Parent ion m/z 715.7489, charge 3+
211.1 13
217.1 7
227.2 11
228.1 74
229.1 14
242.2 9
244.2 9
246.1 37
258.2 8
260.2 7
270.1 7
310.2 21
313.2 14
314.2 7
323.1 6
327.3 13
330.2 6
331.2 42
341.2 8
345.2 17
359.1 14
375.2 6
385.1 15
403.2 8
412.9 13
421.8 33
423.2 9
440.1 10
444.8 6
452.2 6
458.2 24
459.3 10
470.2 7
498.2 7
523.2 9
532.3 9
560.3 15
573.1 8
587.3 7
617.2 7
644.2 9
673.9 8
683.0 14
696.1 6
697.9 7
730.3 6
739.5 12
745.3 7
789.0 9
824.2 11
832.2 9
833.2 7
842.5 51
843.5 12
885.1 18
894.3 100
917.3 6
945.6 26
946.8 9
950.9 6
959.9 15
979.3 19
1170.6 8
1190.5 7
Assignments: 228.1 b(3)-H2O, 246.1 b(3), 327.3 y(2)-H2O, 331.2 a(4), 341.2 b(4)-H2O, 345.2 y(2), 359.1 b(4), 421.8 y(7)++, 458.2 y(3), 644.2 y(5), 673.9 y(13)-H2O++, 683.0 y(13)++, 739.5 y(14)++, 745.3 y(6), 789.0 y(15)++, 842.5 y(7), 843.5 y(7) isotope, 885.1 y(17)-H2O++, 894.3 y(17)++, 979.3 y(19)++, 1170.6 y(11), 1190.5 b(13)
Call: STGLPLVLHGGTGIPTADIK(but)K (high, 85%)
Calculated mass: 2144.2205 Da | Mass error: +2.0 ppm | Share of listed intensity explained: 57% | Bond coverage: 13 of 20 | Observed mass: 2144.225 Da | Order taken from the database: S1-T2, P5-L6, H9-G10, G11-G13, A17-D18, K20-K21

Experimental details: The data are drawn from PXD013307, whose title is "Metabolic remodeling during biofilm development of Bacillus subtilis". The sample under study is from Bacillus subtilis subsp. subtilis NCIB 3610 = ATCC 6051 = DSM 10. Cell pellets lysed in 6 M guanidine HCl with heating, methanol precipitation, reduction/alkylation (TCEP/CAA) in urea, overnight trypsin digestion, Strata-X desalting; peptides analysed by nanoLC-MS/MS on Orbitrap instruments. The sample: strain: NCIB 3610; material: pellicle biofilm cells; time: 28 h. The digesting enzyme was trypsin. The experiment used HCD for fragmentation. Fragments were measured at unit resolution, so match them within 0.5 m/z.